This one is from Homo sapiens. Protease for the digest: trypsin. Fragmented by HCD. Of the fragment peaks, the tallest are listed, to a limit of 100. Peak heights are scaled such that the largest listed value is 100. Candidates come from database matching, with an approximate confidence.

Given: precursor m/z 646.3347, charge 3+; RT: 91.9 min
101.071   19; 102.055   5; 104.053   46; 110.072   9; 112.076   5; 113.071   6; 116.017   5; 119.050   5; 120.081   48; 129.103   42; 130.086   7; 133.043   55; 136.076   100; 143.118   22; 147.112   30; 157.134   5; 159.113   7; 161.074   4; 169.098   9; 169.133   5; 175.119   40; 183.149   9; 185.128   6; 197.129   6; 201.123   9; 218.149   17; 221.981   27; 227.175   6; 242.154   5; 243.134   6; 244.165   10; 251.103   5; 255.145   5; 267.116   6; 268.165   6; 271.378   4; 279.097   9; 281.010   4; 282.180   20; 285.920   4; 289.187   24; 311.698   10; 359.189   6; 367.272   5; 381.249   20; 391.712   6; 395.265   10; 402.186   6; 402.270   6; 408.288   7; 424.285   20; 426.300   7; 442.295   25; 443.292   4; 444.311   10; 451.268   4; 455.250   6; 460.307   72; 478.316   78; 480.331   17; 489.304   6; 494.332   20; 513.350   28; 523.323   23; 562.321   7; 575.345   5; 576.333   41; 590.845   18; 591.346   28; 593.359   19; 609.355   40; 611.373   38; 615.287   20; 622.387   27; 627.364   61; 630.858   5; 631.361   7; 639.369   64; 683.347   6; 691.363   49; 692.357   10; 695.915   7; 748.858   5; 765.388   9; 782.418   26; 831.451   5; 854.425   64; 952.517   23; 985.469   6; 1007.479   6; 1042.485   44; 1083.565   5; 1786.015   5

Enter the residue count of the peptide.
Length: 18 residues.

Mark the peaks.
147.112	y1+ +K
218.149	y2+ +A
289.187	y3+ +A
402.270	y4+ +L
489.304	y5+ +S
576.333	y6+ +S
691.363	y7+ +D
854.425	y8+ +Y
985.469	y9+ +M
1042.485	y10+ +G
197.129	b2+ +VP
268.165	b3+ +A
381.249	b4+ +L
494.332	b5+ +I
622.387	b6+ +Q
782.418	b7+ +C[+57.0215]
952.517	b9+ +LG
1083.565	b10+ +M
129.103	y1-H2O+
130.086	y1-NH3+
201.123	y2-NH3+
765.388	b7-NH3+
169.133	a2+
282.180	internal PAL
359.189	internal SSLA
395.265	internal PALI
523.323	internal PALIQ
101.071	immonium Q
104.053	immonium M
133.043	immonium C(cam)
136.076	immonium Y

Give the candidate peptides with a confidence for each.
VPALIQC[+57.0215]LGMYDSSLAAK [high, 99%]

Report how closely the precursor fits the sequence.
Theory gives m/z 646.3339; the error is then +1.3 ppm.

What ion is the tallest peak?
The peak at m/z 136.076 is assigned to immonium Y, which represents the immonium ion of tyrosine.

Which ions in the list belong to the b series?
b2, b3, b4, b5, b6, b7, b9 and b10.

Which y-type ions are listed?
y1, y2, y3, y4, y5, y6, y7, y8, y9 and y10.